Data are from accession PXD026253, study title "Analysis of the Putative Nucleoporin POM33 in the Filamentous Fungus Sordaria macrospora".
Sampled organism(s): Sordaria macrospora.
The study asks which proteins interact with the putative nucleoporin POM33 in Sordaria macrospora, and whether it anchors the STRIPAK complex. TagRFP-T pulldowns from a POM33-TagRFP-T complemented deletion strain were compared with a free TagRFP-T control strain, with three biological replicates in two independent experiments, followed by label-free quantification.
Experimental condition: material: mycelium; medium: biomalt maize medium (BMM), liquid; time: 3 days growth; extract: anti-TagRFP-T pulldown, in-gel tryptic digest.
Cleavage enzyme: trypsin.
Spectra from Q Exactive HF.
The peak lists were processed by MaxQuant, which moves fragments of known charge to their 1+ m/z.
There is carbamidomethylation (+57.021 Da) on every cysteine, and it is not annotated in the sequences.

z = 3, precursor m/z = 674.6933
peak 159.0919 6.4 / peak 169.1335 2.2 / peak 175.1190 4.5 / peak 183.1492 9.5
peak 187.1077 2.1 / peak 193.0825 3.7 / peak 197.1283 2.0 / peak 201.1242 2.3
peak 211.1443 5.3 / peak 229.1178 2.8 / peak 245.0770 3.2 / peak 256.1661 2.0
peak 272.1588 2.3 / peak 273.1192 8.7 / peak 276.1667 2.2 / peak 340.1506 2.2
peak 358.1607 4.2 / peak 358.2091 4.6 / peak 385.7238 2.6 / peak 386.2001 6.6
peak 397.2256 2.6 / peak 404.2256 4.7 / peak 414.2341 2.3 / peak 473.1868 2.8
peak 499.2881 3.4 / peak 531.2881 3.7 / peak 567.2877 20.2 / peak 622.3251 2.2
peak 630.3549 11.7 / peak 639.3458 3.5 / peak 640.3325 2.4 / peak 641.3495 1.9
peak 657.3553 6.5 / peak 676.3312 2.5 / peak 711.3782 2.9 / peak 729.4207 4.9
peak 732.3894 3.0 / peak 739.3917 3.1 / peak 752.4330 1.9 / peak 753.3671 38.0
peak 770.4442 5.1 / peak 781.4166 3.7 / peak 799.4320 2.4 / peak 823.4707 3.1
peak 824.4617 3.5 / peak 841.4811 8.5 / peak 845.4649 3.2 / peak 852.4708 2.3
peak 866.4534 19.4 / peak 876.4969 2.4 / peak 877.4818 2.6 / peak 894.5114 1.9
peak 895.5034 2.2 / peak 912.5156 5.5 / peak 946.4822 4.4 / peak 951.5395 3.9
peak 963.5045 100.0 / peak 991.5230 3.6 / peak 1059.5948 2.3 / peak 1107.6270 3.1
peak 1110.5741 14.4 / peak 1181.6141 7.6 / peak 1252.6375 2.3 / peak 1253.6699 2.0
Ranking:
  TGNIISALAAFPLWYQTR (90%)
Modifications: none | Elemental formula: C95H144N24O25 | Mass error: -7.6 ppm | Explained intensity: 75% | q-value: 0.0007 | Order not shown by the fragments: T1-N3, S6-A7
Fragment ions: [(159.09, "imm. W"), (175.12, "y1"), (183.15, "int(PL-28)"), (201.12, "int(IS)"), (211.14, "int(PL)"), (256.17, "int(ALA)"), (272.16, "int(ISA)"), (273.12, "b3"), (276.17, "y2"), (358.21, "a4"), (386.20, "b4"), (397.23, "int(PLW)"), (404.23, "y3"), (499.29, "b5"), (567.29, "y4"), (639.35, "b7-18"), (640.33, "b7-17"), (657.36, "b7"), (752.43, "b8-18"), (753.37, "y5"), (770.44, "b8"), (823.47, "b9-18"), (841.48, "b9"), (866.45, "y6"), (894.51, "b10-18"), (912.52, "b10"), (946.48, "y7-17"), (963.50, "y7"), (1110.57, "y8"), (1181.61, "y9"), (1252.64, "y10")]